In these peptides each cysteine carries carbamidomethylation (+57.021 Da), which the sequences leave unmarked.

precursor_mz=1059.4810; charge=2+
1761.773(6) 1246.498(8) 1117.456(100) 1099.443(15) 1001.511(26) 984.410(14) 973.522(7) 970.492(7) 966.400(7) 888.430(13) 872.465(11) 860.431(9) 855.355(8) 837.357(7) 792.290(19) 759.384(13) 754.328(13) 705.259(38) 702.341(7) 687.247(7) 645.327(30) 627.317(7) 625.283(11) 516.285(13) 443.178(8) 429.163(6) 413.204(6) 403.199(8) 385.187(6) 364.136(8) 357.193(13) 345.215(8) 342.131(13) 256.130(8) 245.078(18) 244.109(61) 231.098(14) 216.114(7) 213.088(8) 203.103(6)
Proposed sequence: GWIPASFLEPLDSPDETED, 0.90
Mods: none | Theoretical neutral mass: 2116.9477 Da | Precursor error: -0.1 ppm | Explained intensity: 82% | Bonds covered: 8 of 18 | Neutral mass: 2116.947 Da | Order not fixed by the main ion series: G1-W2, P4-F7, P10-D12, P14-E16, T17-D19
Peak assignments: 1117.456 y10, 244.109 b2, 705.259 y6, 645.327 PASFLE internal, 1001.511 b9, 792.290 y7, 245.078 y2-H2O, 1099.443 y10-H2O, 231.098 ET internal, 759.384 b7, 342.131 PDE internal, 516.285 PASFL internal, 357.193 b3, 872.465 b8, 625.283 PLDSPD internal, 1246.498 y11, 403.199 PASF internal, 213.088 PD internal, 256.130 PAS internal, 364.136 y3, 443.178 PDET internal, 216.114 a2, 973.522 a9, 687.247 y6-H2O, 429.163 SPDE internal, 1761.773 y16, 413.204 PLDS internal, 203.103 ET-CO internal

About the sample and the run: The sample was sourced from Homo sapiens. The peptide ions were fragmented by HCD.